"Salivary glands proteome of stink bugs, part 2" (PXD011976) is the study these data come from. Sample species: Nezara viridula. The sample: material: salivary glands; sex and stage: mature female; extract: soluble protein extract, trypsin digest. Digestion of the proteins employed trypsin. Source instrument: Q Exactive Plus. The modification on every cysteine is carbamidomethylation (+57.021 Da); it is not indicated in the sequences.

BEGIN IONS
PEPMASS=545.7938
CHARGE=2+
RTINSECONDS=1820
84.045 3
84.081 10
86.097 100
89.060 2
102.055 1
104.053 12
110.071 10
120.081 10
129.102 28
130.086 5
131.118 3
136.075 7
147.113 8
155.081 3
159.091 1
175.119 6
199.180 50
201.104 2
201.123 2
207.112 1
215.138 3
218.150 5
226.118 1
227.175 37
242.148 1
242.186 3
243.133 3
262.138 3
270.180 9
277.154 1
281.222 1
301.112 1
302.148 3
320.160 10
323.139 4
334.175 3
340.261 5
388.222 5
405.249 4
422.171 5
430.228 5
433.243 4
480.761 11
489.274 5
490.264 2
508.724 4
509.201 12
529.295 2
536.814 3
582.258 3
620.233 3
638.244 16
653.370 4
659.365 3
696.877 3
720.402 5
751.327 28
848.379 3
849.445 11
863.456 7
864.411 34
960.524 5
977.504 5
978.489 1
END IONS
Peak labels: imm E-H2O (84.045), imm K-NH3 (84.081), imm L/I (86.097), imm E (102.055), y1-H2O (129.102), y1-NH3 (130.086), y1 (147.113), a2 (199.180), int. LE-CO (215.138), b2 (227.175), int. LE (243.133), y2 (262.138), b3 (340.261), y3 (422.171), y4 (509.201), y5-H2O (620.233), y5 (638.244), y6 (751.327), y7 (864.411), y8 (977.504)
Putative IDs:
  LLILESCDK - 0.99
Monoisotopic mass: 1089.5740 Da; Error: -0.9 ppm; Intensity explained: 65%; Bonds covered: 8 of 8; Protein match: Glucosamine-6-phosphate isomerase (NEZAVI_LOCUS3972, A0A9P0H4B7); Position in protein: 3-11; Protein's organism: Nezara viridula; Observed mass: 1089.573 Da; Order not shown by the fragments: none